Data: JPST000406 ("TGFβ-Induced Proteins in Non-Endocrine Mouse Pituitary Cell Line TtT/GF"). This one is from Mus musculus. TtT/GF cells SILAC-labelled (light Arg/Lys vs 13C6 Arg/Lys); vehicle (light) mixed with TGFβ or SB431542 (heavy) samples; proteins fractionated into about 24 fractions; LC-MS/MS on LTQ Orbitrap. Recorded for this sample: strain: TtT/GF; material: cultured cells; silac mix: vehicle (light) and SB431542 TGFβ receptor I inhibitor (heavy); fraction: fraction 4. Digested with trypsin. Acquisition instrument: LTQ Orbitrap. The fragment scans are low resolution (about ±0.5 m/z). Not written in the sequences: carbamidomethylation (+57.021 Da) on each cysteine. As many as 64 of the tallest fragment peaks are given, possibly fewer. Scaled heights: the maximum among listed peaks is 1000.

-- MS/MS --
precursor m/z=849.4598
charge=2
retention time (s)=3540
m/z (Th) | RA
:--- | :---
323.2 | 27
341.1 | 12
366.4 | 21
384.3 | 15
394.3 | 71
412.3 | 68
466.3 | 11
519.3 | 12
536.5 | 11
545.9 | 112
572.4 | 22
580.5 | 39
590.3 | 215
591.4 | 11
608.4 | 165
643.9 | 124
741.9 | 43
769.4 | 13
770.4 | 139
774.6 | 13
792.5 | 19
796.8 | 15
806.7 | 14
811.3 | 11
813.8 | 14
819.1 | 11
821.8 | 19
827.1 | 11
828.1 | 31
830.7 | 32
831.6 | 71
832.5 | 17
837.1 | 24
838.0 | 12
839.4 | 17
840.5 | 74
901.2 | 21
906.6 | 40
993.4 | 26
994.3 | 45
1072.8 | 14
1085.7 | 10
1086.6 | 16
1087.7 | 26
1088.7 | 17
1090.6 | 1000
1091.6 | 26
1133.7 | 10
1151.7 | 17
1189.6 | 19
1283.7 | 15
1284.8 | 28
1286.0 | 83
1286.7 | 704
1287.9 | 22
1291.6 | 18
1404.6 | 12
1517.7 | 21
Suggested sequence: ASGPVPVPSGPSEELLR[+6.0201]
Confidence in the match: 99%
Alternatives: n/a
Molecular formula: C68[13C]6H122N20O25
Mass error: -2.4 ppm
Protein match: EMILIN-1 (Emilin1, Q99K41)
Protein positions: 277-293
Organism: Mus musculus
Neutral mass: 1696.905 Da
Residues the ladder does not order: A1-S2, P4-V5, P6-V7, G10-E14
Peak identities: y10 (1090.6), y12 (1286.7), b7-H2O (590.3), b7 (608.4), y15 2+ (770.4), y12 2+ (643.9), y10 2+ (545.9), prec-H2O 2+ (840.5), b5-H2O (394.3), b5 (412.3), y14 2+ (741.9), y8 (906.6), a7 (580.5), y9 (993.4), y10 M+1 (1091.6), y12 M+1 (1287.9), b16 (1517.7), b9 (792.5), b14 (1291.6), b7-H2O M+1 (591.4)